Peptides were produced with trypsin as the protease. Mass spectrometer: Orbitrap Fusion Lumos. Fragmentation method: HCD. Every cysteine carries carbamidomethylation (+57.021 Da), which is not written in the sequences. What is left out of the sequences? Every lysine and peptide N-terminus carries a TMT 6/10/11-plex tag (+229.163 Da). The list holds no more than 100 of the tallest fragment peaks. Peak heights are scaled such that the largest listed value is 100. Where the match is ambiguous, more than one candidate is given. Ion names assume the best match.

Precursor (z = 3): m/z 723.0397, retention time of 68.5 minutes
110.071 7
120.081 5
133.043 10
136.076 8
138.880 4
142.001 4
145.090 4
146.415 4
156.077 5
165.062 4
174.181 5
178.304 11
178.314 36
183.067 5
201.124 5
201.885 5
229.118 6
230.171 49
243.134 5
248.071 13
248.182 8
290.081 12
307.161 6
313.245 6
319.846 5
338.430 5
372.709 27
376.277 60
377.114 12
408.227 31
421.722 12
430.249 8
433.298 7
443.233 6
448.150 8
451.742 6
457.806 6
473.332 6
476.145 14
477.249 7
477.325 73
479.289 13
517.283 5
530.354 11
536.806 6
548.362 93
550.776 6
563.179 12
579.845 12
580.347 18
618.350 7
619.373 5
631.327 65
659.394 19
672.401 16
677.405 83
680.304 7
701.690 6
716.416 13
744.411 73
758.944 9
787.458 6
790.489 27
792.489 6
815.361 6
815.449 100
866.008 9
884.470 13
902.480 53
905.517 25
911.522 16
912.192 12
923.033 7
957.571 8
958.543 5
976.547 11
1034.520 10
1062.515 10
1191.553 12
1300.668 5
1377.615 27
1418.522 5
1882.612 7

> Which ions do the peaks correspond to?
- imm. C(cam), 133.043
- internal DL-CO, 201.124
- internal DL, 229.118
- cleaved tag, 230.171
- internal LE, 243.134
- internal SC, 248.071
- internal CE, 290.081
- y1, 376.277
- internal SCE, 377.114
- b2, 430.249
- internal ASCE, 448.150
- internal CEAD, 476.145
- y2, 477.325
- b3, 517.283
- y3-H2O, 530.354
- y3, 548.362
- b4, 631.327
- y4-H2O, 659.394
- y4, 677.405
- a5, 716.416
- b5, 744.411
- a6, 787.458
- y5, 790.489
- b6, 815.449
- b7-H2O, 884.470
- b7, 902.480
- y6, 905.517
- y7-H2O, 958.543
- y7, 976.547
- a8, 1034.520
- b8, 1062.515
- b9, 1191.553
- b11, 1377.615

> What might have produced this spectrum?
AESNLASCEADLEATK
Confidence in the match: confident, 99%